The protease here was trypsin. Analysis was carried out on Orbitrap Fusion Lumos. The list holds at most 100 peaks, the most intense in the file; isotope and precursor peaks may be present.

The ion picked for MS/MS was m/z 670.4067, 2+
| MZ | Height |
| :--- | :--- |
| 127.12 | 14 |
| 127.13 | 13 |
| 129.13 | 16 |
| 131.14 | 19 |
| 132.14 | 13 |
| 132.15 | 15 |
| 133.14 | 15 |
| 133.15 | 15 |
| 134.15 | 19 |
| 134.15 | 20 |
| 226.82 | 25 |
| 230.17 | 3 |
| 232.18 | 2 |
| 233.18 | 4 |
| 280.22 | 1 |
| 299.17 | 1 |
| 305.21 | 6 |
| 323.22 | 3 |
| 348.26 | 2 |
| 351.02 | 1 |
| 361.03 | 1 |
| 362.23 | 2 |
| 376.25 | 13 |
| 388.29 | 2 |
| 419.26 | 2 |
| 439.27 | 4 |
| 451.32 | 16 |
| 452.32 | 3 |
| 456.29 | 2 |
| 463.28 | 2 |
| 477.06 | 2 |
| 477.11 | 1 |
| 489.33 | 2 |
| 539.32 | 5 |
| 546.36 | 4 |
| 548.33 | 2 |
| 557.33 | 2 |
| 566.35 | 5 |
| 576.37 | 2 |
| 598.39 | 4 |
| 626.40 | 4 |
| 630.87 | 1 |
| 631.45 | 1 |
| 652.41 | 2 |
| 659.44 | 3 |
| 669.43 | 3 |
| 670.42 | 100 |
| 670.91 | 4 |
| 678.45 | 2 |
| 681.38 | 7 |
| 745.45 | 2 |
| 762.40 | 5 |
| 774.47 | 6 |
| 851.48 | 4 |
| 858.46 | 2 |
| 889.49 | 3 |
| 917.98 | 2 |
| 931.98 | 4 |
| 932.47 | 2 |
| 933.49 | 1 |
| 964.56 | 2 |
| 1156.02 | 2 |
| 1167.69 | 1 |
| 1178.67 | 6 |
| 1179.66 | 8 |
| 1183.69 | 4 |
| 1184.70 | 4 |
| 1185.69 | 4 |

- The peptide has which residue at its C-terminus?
  K, lysine.

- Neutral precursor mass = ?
  From (m/z − 1.00728) × 2 we get 1338.799 Da.

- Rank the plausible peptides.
  [TMTpro]-ALGLDDK[TMTpro]
How sure: 99%

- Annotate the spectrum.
  134.15 (reporter ion), 134.15 (reporter ion), 131.14 (reporter ion), 451.32 (y1), 129.13 (reporter ion), 133.14 (reporter ion), 133.15 (reporter ion), 132.15 (reporter ion), 127.12 (reporter ion), 132.14 (reporter ion), 376.25 (b1), 127.13 (reporter ion), 681.38 (y3), 305.21 (cleaved tag), 774.47 (b5), 566.35 (y2), 546.36 (b3), 851.48 (y5), 659.44 (b4), 889.49 (b6), 452.32 (y1+i), 348.26 (a1), 964.56 (y6), 489.33 (b2), 548.33 (y2-H2O), 631.45 (a4)

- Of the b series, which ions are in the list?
  b1, b2, b3, b4, b5 and b6.

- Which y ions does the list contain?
  y1, y2, y3, y5 and y6.

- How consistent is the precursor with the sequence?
  By calculation the m/z is 670.4075, which means an error of -1.2 ppm.